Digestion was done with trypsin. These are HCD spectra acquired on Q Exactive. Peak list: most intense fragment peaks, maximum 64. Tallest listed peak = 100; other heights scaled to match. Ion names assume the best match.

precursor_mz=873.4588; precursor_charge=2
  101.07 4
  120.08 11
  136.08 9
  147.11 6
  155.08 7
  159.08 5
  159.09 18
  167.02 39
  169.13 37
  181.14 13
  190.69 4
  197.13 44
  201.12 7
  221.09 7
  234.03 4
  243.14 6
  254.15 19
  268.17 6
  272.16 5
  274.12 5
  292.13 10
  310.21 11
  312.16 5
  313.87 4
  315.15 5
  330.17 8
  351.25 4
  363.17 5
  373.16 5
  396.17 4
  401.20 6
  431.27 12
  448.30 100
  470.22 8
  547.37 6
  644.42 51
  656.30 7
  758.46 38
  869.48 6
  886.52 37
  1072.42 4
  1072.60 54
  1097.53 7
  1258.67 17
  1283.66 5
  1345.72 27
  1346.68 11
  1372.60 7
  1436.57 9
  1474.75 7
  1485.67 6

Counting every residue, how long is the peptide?
15 residues long.

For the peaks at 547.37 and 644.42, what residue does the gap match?
The gap is 97.05, which matches proline (P), residue mass 97.05.

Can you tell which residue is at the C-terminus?
The residue is arginine (R).

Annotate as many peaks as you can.
y1 (181.14), y3 (351.25), y4 (448.30), y5 (547.37), y6 (644.42), y7 (758.46), y8 (886.52), y9 (1072.60), y10 (1258.67), y11 (1345.72), y12 (1474.75), b2 (159.08), b3 (272.16), b4 (401.20), y4-NH3 (431.27), y8-NH3 (869.48), b3-H2O (254.15), b5-H2O (470.22), b6-H2O (656.30), internal-PG (155.08), internal-PV-CO (169.13), internal-PV (197.13), internal-SL (201.12), internal-LE (243.14), internal-PGL (268.17), internal-SW (274.12), internal-SLE-H2O (312.16), internal-WQ (315.15), internal-SLE (330.17), internal-WW (373.16), imm Q (101.07), imm W (159.09)

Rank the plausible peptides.
ASLESWWQNPVPGLR[Label:13C(6)] (prob. 99%)